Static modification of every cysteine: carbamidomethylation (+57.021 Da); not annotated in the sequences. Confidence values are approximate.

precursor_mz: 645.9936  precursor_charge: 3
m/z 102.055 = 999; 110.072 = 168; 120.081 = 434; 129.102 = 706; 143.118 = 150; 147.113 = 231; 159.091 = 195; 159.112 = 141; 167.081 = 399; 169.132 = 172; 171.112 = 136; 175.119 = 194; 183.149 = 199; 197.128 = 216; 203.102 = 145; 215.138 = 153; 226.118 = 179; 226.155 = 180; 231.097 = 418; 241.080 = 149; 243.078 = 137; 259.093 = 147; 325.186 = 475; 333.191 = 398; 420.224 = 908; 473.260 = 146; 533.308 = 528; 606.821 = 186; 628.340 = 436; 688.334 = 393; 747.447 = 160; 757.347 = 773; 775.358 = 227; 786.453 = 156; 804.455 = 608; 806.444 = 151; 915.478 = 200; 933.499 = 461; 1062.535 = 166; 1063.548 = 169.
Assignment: VPQFSESVEEGTLISWK (0.99)
PTMs: none | Molecular formula: C88H134N20O29 | Theoretical neutral mass: 1934.9626 Da | Precursor error: -1.9 ppm | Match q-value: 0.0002 | Observed mass: 1934.959 Da
Assigned peaks:
m/z 102.055 = 999 Imm-E; 110.072 = 168 none; 120.081 = 434 Imm-F; 129.102 = 706 y1-H2O; 143.118 = 150 none; 147.113 = 231 y1; 159.091 = 195 Imm-W; 159.112 = 141 none; 167.081 = 399 none; 169.132 = 172 a2; 171.112 = 136 none; 175.119 = 194 none; 183.149 = 199 none; 197.128 = 216 b2; 203.102 = 145 none; 215.138 = 153 internal TL; 226.118 = 179 internal PQ; 226.155 = 180 none; 231.097 = 418 internal EE-CO; 241.080 = 149 internal EE-H2O; 243.078 = 137 none; 259.093 = 147 internal EE; 325.186 = 475 b3; 333.191 = 398 y2; 420.224 = 908 y3; 473.260 = 146 none; 533.308 = 528 y4; 606.821 = 186 none; 628.340 = 436 none; 688.334 = 393 b6; 747.447 = 160 y6; 757.347 = 773 b7-H2O; 775.358 = 227 b7; 786.453 = 156 y7-H2O; 804.455 = 608 y7; 806.444 = 151 none; 915.478 = 200 none; 933.499 = 461 y8; 1062.535 = 166 y9; 1063.548 = 169 none.

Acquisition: Digestion protease: trypsin. Acquisition details: instrument Q Exactive HF, fragmentation HCD.